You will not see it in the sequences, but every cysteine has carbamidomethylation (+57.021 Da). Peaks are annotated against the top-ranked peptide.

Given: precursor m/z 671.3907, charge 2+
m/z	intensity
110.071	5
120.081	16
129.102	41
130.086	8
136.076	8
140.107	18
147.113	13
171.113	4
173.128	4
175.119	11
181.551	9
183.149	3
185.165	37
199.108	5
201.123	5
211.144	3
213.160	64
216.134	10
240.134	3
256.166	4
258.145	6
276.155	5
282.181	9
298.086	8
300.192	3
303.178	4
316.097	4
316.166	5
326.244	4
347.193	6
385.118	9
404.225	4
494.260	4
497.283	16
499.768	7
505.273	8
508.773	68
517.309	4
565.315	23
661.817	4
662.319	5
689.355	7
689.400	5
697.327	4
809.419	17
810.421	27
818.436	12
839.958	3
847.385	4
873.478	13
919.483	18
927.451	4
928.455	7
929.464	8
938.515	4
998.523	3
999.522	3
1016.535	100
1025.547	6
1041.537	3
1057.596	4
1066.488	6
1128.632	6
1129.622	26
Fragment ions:
| m/z | ion |
|---|---|
| 175.12 | y1 |
| 303.18 | y3 |
| 404.23 | y4 |
| 505.27 | y5 |
| 689.40 | y6 |
| 818.44 | y7 |
| 919.48 | y8 |
| 1016.54 | y9 |
| 508.77 | y9(2+) |
| 1129.62 | y10 |
| 565.32 | y10(2+) |
| 213.16 | b2 |
| 326.24 | b3 |
| 998.52 | y9-H2O |
| 499.77 | y9-H2O(2+) |
| 185.17 | a2 |
| 171.11 | int(PT-CO) |
| 183.15 | int(LP-CO) |
| 199.11 | int(PT) |
| 211.14 | int(LP) |
| 999.52 | y9-H2O M+1 |
Leading candidate: IVLPTEK[Propionyl]TTGAR
Probability correct: 0.90
PTMs: propionylation on K7
Formula: C59H104N16O19
Calculated monoisotopic mass: 1340.7664 Da
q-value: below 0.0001
From protein: Deoxynucleotidyltransferase terminal-interacting protein 2 (DNTTIP2, Q5QJE6)
Protein positions: 153-164
Species: Homo sapiens
Observed mass: 1340.767 Da

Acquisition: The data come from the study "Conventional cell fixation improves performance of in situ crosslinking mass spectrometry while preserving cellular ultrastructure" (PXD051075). The study covers Escherichia coli and Homo sapiens. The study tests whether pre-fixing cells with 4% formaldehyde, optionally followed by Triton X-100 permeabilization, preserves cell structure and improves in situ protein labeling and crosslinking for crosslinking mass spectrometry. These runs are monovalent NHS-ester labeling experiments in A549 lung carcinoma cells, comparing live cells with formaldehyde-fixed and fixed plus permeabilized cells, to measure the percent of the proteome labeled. Conditions of this sample: strain: A549; material: cells; treatment: 4% formaldehyde fixation; dose: 1 mM labeling reagent; time: 30 min labeling; medium: Ham's F-12K with 10% FBS. Digestion of the proteins employed trypsin. The fragmentation method was HCD, and the measurements were made on Orbitrap Eclipse.